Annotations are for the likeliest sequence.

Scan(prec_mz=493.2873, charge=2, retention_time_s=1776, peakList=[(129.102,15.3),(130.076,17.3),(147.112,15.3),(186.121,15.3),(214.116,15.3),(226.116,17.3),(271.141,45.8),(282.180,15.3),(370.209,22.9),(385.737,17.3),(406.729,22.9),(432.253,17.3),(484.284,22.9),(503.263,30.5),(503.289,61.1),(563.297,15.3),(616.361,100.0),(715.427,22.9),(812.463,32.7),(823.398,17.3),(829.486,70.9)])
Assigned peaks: [(129.102, "a2"), (147.112, "y1"), (271.141, "b3"), (370.209, "b4"), (406.729, "y8-NH3 2+"), (432.253, "y4"), (484.284, "p-H2O 2+"), (503.289, "y5"), (616.361, "y6"), (715.427, "y7"), (812.463, "y8-NH3"), (829.486, "y8")]
Candidate peptides:
1. GVNVLADAVK, high
Modifications: none
Source protein: Chaperonin GroEL (groEL, P0A6F7)
Protein's organism: Escherichia coli
Measured neutral mass: 984.560 Da

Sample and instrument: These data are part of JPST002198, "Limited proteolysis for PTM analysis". The peptides result from digestion with trypsin. These spectra were measured on TripleTOF 5600.